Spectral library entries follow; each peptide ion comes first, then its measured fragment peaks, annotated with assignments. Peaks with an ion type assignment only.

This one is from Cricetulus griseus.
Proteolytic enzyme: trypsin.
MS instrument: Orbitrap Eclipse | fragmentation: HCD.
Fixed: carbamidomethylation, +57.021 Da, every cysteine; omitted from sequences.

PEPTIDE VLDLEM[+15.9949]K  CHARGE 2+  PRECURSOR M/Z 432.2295
129.102   24.4 <y1-H2O+> / 130.086   18.9 <y1-NH3+> / 147.113   44.7 <y1+> / 185.165   100.0 <a2+> / 213.160   22.8 <b2+> /
294.147   20.8 <y2+> / 310.176   21.1 <b3-H2O+> / 358.159   7.2 <internal-DLE> / 405.179   9.0 <y3-H2O+> / 423.191   9.9 <y3+> /
536.275   12.7 <y4+> / 587.300   42.9 <y5-CH4SO+> / 651.299   75.7 <y5+> / 700.386   22.1 <y6-CH4SO+> / 764.381   38.0 <y6+>
How sure: high, 99%

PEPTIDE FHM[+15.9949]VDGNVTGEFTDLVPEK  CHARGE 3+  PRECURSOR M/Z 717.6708
187.108   11.1 <y3++> / 271.139   8.1 <internal-GNV> / 285.134   16.2 <b2+> / 373.207   100.0 <y3+> / 472.273   14.7 <y4+> /
509.226   11.9 <b9++> / 700.382   15.0 <y6+> / 753.333   9.0 <b7-CH4SO+> / 801.433   23.5 <y7+> / 817.324   40.3 <b7+> /
916.397   19.6 <b8+> / 948.509   24.0 <y8+> / 1060.535   11.7 <y9-NH3+> / 1061.532   12.4 <y9-NH3+ isotope> / 1134.561   19.6 <y10+> /
1203.515   9.3 <b11+> / 1235.605   10.7 <y11+>
How sure: high, 99%

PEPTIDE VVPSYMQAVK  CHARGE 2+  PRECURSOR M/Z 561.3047
129.102   13.1 <y1-H2O+> / 130.086   8.4 <y1-NH3+> / 136.075   7.6 <Y immonium> / 147.112   13.0 <y1+> / 171.149   65.1 <a2+> /
199.144   21.6 <b2+> / 246.178   5.0 <y2+> / 317.218   6.0 <y3+> / 453.231   7.1 <y8-H2O++> / 462.235   100.0 <y8++> /
576.319   10.2 <y5+> / 607.257   5.9 <internal-PSYMQ> / 678.290   15.4 <internal-PSYMQA> / 739.379   27.0 <y6+> / 826.411   52.4 <y7+> /
923.462   62.1 <y8+>
How sure: high, 99%

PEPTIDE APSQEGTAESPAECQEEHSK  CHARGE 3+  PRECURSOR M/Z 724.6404
169.097   26.7 <b2+> / 234.144   45.5 <y2+> / 313.149   27.9 <internal-PSQ> / 599.257   34.7 <y10-NH3++> / 607.755   100.0 <y10++> /
629.291   41.9 <y5+> / 651.270   57.1 <y11++> / 715.799   39.8 <y12++> / 757.350   26.2 <y6+> / 830.356   27.9 <y15++> /
871.371   49.2 <b9+> / 917.381   80.7 <y7+> / 940.391   58.0 <b10-H2O+> / 949.886   24.3 <y17-H2O++> / 958.403   44.5 <b10+> /
1002.403   29.3 <y18++> / 1046.420   61.0 <y8+> / 1214.506   44.9 <y10+> / 1215.508   45.7 <y10+ isotope> / 1301.557   42.2 <y11+>
How sure: high, 99%